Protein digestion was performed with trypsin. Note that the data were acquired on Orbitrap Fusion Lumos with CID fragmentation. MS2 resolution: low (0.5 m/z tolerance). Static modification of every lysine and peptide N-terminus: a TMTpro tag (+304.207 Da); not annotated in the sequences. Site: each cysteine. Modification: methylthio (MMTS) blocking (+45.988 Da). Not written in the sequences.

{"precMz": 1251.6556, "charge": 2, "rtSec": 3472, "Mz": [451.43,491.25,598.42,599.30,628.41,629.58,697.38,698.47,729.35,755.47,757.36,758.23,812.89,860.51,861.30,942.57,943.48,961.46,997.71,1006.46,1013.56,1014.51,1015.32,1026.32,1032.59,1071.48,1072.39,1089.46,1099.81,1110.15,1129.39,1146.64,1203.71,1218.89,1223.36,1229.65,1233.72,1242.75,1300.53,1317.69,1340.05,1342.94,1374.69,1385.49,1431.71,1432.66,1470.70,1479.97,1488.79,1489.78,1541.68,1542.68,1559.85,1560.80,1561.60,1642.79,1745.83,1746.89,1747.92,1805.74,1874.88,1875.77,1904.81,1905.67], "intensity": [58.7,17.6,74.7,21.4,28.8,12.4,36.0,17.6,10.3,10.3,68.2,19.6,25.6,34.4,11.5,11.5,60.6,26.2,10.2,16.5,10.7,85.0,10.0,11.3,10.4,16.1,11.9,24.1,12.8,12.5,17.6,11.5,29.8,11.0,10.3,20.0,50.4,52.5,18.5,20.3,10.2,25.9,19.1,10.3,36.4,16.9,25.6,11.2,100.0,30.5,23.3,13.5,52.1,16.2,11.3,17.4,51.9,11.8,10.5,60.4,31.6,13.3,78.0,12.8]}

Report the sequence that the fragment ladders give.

Precursor (2+) at m/z 1251.6556: neutral mass 2501.297 Da.

y series from the C-terminal end, starting value H2O + H+ (19.018):
y1 451.43: +432.41 = K(+304.21)
y2 598.42: +146.99 = F
y3 697.38: +98.96 = V
y4 860.51: +163.13 = Y
y5 961.46: +100.95 = T
y6 1032.59: +71.13 = A
y7 1089.46: +56.87 = G
y8 1146.64: +57.18 = G
y9 1203.71: +57.07 = G
y(n) 1317.69: +113.98 = maybe N, or G + G
y(n) 1374.69: +57.00 = G
y(n) 1431.71: +57.02 = G
y(n) 1488.79: +57.08 = G
y(n) 1559.85: +71.06 = A
y(n) 1745.83: +185.98 = W
y(n) 1874.88: +129.05 = E
From the end of the y ladder to the whole peptide (MH+): 627.42 = possibly H + W, after taking off the terminal +304.21 (order not shown)

Stepping through the b ions from the N-terminus, beginning from a proton (1.007):
b(n) 491.25: +490.24 = possibly W, or A + D, or E + G, or S + V, after taking off the terminal +304.21 (order not shown)
b(n) 628.41: +137.16 = H
b(n) 757.36: +128.95 = E
b(n) 943.48: +186.12 = W
b(n) 1014.51: +71.03 = A
b(n) 1071.48: +56.97 = G
b(n) 1470.70: +399.22 = an open gap
b(n) 1541.68: +70.98 = A
b(n) 1642.79: +101.11 = T
b(n) 1805.74: +162.95 = Y
b(n) 1904.81: +99.07 = V
The whole peptide (MH+ - H2O) lies 579.48 above the last b ion, matching possibly F + K(+304.21), or K(+304.21) + M(+15.99) (order not shown)

Combined: {490.24}HEWAGGG{113.98}GGGATYVFK. These steps give only the mass of each gap.

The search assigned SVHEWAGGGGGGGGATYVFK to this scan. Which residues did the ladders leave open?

490.24 Da is [+304.2071]-SV, whose residues add up to 490.308.
113.98 Da is GG, whose residues add up to 114.043.
Total: 2501.295 Da calculated, 2501.297 Da from the precursor.

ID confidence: 0.99
Ion assignments:
451.43,y1+
598.42,y2+
697.38,y3+
860.51,y4+
961.46,y5+
1032.59,y6+
1089.46,y7+
1146.64,y8+
1203.71,y9+
1317.69,y11+
1374.69,y12+
1431.71,y13+
1488.79,y14+
1559.85,y15+
1745.83,y16+
1874.88,y17+
1006.46,y18++
491.25,b2+
628.41,b3+
757.36,b4+
943.48,b5+
1014.51,b6+
1071.48,b7+
1470.70,b14+
1541.68,b15+
1642.79,b16+
1805.74,b17+
1904.81,b18+
729.35,a4+
1242.75,parent-H2O++
599.30,y2+ isotope
629.58,b3+ isotope
698.47,y3+ isotope
758.23,b4+ isotope
1015.32,b6+ isotope
1072.39,b7+ isotope
1432.66,y13+ isotope
1489.78,y14+ isotope
1542.68,b15+ isotope
1560.80,y15+ isotope
1746.89,y16+ isotope
1875.77,y17+ isotope
1905.67,b18+ isotope